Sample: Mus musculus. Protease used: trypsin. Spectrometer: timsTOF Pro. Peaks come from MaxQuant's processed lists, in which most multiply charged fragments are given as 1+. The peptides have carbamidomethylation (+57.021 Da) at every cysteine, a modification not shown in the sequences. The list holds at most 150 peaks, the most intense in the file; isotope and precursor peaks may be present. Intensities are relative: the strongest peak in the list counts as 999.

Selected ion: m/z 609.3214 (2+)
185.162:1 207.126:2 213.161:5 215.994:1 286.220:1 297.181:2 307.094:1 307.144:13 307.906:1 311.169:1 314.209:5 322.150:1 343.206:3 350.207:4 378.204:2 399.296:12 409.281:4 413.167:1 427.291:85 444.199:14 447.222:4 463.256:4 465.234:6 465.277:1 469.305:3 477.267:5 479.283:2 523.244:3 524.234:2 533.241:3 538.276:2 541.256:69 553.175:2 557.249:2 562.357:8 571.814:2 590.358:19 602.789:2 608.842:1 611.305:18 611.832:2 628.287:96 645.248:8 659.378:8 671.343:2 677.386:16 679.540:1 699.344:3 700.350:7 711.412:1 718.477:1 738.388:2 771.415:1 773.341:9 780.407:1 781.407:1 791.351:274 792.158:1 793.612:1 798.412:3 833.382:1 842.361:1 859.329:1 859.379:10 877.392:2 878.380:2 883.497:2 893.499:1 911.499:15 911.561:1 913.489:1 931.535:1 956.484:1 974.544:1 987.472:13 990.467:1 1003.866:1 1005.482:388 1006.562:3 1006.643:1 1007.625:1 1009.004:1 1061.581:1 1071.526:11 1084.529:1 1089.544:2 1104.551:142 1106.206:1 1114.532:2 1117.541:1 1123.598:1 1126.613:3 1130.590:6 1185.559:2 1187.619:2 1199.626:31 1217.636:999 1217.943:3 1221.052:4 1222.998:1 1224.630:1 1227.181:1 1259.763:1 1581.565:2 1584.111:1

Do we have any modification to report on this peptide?
Yes, it bears hydroxyisobutyrylation on K3.

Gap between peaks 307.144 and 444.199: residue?
Gap 137.055: histidine (H), residue mass 137.059.

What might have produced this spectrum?
IVK[+86.0368]YSPHCK
Match probability: 90%
Could also be: none close

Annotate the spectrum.
213.161 b2, 307.144 y2, 314.209 VK[+86.0368] internal, 322.150 SPH internal, 350.207 K[+86.0368]Y-28 internal, 378.204 K[+86.0368]Y internal, 399.296 a3, 409.281 b3-18, 427.291 b3, 444.199 y3, 447.222 K[+86.0368]YS-18 internal, 465.234 K[+86.0368]YS internal, 477.267 VK[+86.0368]Y internal, 523.244 y4-18, 524.234 y4-17, 541.256 y4, 562.357 a4, 590.358 b4, 628.287 y5, 659.378 b5-18, 677.386 b5, 773.341 y6-18, 791.351 y6, 911.499 b7, 987.472 y7-18, 1005.482 y7, 1071.526 b8, 1104.551 y8, 1217.636 precursor

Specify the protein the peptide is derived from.
L-lactate dehydrogenase A chain (Ldha, P06151), residues 124 to 132.

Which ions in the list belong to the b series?
b2, b3, b4, b5, b7 and b8.

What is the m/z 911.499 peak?
The ion b7 gives the peak at m/z 911.499; it corresponds to the first 7 residues (IVKYSPH), charge 1+.